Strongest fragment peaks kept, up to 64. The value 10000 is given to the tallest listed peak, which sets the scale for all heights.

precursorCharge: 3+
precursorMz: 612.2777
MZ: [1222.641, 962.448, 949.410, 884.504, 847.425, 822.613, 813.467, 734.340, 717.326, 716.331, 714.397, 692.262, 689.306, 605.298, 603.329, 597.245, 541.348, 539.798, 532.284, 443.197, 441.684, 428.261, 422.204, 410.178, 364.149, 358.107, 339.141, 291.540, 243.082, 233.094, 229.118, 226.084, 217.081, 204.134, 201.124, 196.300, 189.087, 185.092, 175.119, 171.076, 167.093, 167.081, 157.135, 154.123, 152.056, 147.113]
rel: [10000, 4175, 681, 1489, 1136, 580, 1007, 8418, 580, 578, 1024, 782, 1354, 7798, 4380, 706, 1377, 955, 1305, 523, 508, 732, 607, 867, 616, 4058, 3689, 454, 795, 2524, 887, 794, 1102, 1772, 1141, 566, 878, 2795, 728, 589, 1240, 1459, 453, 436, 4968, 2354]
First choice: TDQIALDEKEDEDEGK
Assignment confidence: 0.90
Modifications: none
Chemical formula: C74H119N19O35
Precursor mass error: -0.2 ppm
Explained intensity: 12%
Cleavages seen: 7 of 15
Measured neutral mass: 1833.811 Da
Residues the ladder does not order: T1-D2, Q3-I4, A5-L6, D7-E8, K9-D13
Fragment assignments:
- y1, 147.11
- y3^2+, 167.09
- a2, 189.09
- y2, 204.13
- b2, 217.08
- y10^2+, 597.25
- y12^2+, 689.31
- y8, 949.41

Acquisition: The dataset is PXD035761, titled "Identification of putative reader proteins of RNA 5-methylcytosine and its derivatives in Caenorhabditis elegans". Sample: Caenorhabditis elegans. Whole-worm lysate pulldown with biotinylated modified RNA baits; TCEP reduction, iodoacetamide alkylation, Lys-C/trypsin digestion, C18 desalting; nano RP-LC (50 cm EASY-Spray C18, 4 h gradient) on Q Exactive, DDA top-15 HCD; MaxQuant, iBAQ. Sample conditions: material: whole worm lysate, RNA bait pulldown; time: gravid adult; medium: NGM plates with E. coli HB101. Digestion was done with trypsin. Spectra were acquired on Q Exactive. The software merged each recognised isotope cluster into one peak at charge 1.